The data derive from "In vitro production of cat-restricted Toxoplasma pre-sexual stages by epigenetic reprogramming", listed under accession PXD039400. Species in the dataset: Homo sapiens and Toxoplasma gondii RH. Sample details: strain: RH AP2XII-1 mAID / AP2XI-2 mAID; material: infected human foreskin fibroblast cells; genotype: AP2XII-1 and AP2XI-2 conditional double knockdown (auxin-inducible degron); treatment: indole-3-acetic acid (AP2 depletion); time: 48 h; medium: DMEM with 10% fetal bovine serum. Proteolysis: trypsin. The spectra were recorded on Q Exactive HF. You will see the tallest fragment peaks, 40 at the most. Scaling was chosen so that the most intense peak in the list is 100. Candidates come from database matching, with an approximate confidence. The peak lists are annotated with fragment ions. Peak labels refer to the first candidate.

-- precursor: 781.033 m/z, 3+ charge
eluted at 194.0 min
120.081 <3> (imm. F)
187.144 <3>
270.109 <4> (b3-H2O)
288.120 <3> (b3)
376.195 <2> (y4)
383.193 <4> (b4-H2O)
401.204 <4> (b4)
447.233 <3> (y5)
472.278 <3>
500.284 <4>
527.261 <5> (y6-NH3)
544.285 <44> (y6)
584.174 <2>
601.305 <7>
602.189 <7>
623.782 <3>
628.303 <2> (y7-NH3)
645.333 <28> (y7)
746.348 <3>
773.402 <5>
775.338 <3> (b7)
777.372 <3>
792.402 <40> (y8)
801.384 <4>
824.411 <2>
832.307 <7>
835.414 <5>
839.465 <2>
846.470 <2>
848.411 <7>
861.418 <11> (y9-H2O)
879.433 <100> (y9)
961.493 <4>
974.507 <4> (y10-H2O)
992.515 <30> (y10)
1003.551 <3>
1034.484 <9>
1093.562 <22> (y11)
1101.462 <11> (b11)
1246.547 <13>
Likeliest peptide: AESLVC[+57.0215]DGPGDFTISFTPAGGSR
Confidence: high, 99%
PTMs: carbamidomethylation on C6
Chemical formula: C100H153N27O36S
Calculated monoisotopic mass: 2340.0692 Da
Explained intensity: 77%
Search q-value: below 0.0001
Precursor neutral mass: 2340.077 Da
Order not shown by the fragments: A1-S3, V5-D7, G8-D11, G20-R23